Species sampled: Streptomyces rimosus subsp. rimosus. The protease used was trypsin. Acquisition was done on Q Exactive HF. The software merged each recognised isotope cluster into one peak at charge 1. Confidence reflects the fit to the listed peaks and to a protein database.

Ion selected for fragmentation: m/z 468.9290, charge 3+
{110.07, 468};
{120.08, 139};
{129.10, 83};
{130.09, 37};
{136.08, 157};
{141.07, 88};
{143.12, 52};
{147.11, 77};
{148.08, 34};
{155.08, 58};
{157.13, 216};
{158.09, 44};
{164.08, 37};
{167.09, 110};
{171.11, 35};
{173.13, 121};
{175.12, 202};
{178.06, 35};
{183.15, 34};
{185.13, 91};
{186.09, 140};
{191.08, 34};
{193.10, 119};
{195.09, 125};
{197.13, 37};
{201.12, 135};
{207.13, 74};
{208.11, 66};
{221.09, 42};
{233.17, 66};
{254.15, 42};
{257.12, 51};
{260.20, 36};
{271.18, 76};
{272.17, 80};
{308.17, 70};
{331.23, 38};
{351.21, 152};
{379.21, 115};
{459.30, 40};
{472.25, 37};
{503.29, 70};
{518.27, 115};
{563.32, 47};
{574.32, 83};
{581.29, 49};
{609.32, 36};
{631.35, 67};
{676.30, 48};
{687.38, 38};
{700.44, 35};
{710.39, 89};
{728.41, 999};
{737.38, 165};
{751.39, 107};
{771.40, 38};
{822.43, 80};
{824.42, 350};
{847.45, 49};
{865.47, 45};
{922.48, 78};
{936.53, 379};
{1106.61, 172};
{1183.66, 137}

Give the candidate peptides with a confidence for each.
GGAIALGHPLGASGAR (99%)

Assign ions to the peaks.
| m/z | ion |
|---|---|
| 110.07 | immonium H |
| 158.09 | a3 |
| 175.12 | y1 |
| 186.09 | b3 |
| 308.17 | internal LGH |
| 379.21 | internal ALGH |
| 518.27 | y6 |
| 631.35 | y7 |
| 728.41 | y8 |
| 847.45 | y9-H2O |
| 865.47 | y9 |
| 922.48 | y10 |
| 1106.61 | y12 |

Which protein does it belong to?
Probable acetyl-CoA acetyltransferase (paaJ2, A0ABY3YW05), residues 354 to 369 (not unique: other genes encoding it, 1).

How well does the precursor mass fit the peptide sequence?
The calculated m/z is 468.9284, so the error is +1.3 ppm.

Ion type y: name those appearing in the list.
y1, y6, y7, y8, y9, y10 and y12.